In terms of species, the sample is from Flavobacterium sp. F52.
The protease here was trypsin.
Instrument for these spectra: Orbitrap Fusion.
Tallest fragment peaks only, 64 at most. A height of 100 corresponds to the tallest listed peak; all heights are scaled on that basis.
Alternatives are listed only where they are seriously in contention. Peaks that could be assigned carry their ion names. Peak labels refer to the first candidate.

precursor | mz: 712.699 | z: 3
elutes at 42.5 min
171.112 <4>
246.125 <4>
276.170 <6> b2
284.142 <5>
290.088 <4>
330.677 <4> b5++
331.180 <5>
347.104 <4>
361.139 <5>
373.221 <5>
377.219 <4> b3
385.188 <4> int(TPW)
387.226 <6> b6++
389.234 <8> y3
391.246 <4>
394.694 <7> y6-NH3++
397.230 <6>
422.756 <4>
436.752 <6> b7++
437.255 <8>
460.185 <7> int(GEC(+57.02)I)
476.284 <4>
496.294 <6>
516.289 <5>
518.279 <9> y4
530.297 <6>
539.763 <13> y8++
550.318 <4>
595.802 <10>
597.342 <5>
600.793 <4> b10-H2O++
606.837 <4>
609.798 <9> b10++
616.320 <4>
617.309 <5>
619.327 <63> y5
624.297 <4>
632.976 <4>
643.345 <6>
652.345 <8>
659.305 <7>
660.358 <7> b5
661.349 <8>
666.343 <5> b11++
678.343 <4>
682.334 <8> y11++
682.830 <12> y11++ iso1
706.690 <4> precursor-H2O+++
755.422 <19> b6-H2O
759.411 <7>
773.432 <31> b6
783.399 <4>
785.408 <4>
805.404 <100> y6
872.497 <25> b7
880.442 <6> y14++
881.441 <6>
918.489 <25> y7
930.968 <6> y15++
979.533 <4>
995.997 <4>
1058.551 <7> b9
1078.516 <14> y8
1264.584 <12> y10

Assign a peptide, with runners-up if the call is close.
- FKTPWLVGEC(+57.02)IWTEELK | 0.99

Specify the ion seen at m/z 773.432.
The peak at m/z 773.432 is assigned to b6, which represents the first 6 residues (FKTPWL), charge 1+.

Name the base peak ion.
The ion observed at m/z 805.404 is y6. It represents the last 6 residues (WTEELK), charge 1+.